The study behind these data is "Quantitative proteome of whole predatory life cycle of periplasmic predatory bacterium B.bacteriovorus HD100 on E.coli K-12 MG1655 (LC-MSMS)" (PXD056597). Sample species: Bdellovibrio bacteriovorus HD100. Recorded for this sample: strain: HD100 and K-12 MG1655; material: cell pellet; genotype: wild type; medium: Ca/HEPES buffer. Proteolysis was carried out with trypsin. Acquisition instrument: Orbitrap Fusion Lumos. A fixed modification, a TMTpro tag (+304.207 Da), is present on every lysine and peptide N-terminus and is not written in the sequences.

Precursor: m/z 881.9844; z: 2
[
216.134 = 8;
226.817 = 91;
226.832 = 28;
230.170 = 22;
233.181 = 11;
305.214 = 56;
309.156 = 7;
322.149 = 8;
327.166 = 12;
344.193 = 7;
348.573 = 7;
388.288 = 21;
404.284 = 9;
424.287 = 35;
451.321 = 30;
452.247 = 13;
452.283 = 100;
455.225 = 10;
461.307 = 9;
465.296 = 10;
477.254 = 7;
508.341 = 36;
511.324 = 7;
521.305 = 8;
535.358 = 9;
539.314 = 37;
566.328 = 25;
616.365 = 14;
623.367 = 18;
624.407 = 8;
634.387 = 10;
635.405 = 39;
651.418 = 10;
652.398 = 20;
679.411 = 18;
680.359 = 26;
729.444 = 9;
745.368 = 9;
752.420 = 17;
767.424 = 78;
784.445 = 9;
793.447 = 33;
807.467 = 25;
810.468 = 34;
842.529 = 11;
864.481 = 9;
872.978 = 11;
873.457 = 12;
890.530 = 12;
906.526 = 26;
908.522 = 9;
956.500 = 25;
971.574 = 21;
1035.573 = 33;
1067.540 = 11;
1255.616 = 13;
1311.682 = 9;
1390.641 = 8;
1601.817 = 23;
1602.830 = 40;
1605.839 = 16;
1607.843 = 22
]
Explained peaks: 451.321 -> y1+ +K, 508.341 -> y2+ +G, 623.367 -> y3+ +D, 752.420 -> y4+ +E, 956.500 -> y6+ +GF, 1311.682 -> y9+ +NLQ, 452.283 -> b1+ +F, 566.328 -> b2+ +N, 679.411 -> b3+ +L, 807.467 -> b4+ +Q, 864.481 -> b5+ +G, 1255.616 -> b8+ +FED, 1067.540 -> y7-NH3+, 424.287 -> a1+, 651.418 -> a3+, 872.978 -> precursor-H2O++, 305.214 -> tag ion
Candidate: FNLQGFEDGK - confident, 99%
Modified residues: only the fixed ones
Molecular formula: C68[13C]14H125N15[15N]4O23
Calculated mass: 1761.9547 Da
Error: -0.2 ppm
Share of listed intensity explained: 34%
Cleavages seen: 9 of 9
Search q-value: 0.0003
Protein match: ADP-heptose:LPS heptosyltransferase II (rfaF, Q6MMW9)
Position in protein: 192-201
Precursor neutral mass: 1761.954 Da
Order not fixed by the main ion series: none